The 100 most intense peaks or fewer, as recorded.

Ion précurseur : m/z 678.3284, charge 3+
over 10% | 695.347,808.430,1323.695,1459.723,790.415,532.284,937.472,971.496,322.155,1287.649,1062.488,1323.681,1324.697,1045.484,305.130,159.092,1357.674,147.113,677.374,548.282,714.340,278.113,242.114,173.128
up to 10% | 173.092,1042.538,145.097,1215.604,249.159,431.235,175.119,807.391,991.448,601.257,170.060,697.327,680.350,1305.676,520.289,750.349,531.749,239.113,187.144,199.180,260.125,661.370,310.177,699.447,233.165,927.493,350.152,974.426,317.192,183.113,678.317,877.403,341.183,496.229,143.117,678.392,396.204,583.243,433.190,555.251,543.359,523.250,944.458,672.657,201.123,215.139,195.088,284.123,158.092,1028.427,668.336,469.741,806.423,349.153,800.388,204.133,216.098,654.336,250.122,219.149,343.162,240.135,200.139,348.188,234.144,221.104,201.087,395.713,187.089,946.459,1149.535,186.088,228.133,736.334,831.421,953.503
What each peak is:
y1 +R 175.119
y3 +AA 317.192
y4 +N 431.235
y5 +T 532.284
y6 +Y 695.347
y7 +L 808.430
y8 +Y 971.496
y9 +A 1042.538
b6 601.257
b7 +I 714.340
b8 +Y 877.403
b9 +N 991.448
b10 +A 1062.488
y1-NH3 158.092
y7-H2O 790.415
y7-H2O++ 395.713
y7-NH3++ 396.204
b3-H2O 240.135
b6-H2O 583.243
b9-NH3 974.426
a2 143.117
prec-NH3+++ 672.657
internal-NA 186.088
internal-TN 216.098
internal-YN 278.113
internal-NDI 343.162
internal-YNA 349.153
Candidates:
- IGSNNDIYNAYLYTNAAR: 98%
Modified residues: none; Calculated mass: 2031.9650 Da; Error: -0.8 ppm; Matched intensity: 40%; Bonds covered: 11 of 17; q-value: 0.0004; Observed mass: 2031.963 Da; Stretches of unproven order: I1-D6

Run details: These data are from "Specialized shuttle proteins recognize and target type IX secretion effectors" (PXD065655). Derived from Flavobacterium johnsoniae. Sample details: strain: CJ1827 (streptomycin-resistant derivative of ATCC 17061); material: cell lysate; medium: Casitone Yeast Extract (CYE); extract: anti-GFP co-immunoprecipitation after DSSO cross-linking. Protease used: trypsin. Acquisition was done on Q Exactive Plus. The peak lists were processed by MaxQuant, which moves fragments of known charge to their 1+ m/z.